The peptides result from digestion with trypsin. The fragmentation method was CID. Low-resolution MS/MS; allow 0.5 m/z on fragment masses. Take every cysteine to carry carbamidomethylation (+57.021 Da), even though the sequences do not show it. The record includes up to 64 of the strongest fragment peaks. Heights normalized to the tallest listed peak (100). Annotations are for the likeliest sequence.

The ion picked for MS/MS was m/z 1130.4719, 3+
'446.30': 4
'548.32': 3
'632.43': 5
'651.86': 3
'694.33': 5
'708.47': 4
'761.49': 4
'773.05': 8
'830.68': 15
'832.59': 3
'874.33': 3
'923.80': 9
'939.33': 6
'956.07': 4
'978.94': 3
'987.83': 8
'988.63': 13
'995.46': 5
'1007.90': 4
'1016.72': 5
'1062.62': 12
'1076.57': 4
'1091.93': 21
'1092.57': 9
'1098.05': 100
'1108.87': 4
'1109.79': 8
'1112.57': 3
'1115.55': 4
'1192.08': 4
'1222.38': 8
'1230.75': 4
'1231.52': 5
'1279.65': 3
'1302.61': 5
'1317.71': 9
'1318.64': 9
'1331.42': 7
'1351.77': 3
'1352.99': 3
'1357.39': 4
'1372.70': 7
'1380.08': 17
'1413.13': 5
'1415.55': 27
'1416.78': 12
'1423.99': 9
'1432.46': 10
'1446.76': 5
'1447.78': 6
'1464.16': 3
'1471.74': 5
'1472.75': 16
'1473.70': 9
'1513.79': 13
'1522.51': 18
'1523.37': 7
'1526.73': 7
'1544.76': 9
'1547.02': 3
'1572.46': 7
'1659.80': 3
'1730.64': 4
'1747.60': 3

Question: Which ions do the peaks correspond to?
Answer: 446.30 -> y4; 632.43 -> y5; 761.49 -> y6; 832.59 -> y7; 1062.62 -> y9; 1415.55 -> y12; 1730.64 -> y15; 1357.39 -> y24 2+; 548.32 -> b5; 1231.52 -> b11; 1302.61 -> b12; 651.86 -> b12 2+; 1659.80 -> b15; 830.68 -> b15 2+; 1016.72 -> b19 2+; 1472.75 -> b26 2+; 1317.71 -> y12-H3PO4; 1446.76 -> y13-H3PO4; 995.46 -> y18-H3PO4 2+; 1372.70 -> y25-H3PO4 2+; 1115.55 -> b21-H3PO4 2+; 1230.75 -> b23-H3PO4 2+; 1423.99 -> b26-H3PO4 2+; 923.80 -> b17 2+ or y16 2+; 1522.51 -> b27 2+ or b28-H3PO4 2+; 1098.05 -> p-H3PO4 3+; 1318.64 -> y12-H3PO4 isotope; 1447.78 -> y13-H3PO4 isotope

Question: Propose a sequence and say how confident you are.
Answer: M[Oxidation]GPFVERGPDEAIEDGEEGS[Phospho]EDDAEWVVTK
Confidence in the match: secure, 99%
Runners-up: none close

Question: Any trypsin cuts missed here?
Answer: Cleavage was missed after R7, for a total of 1.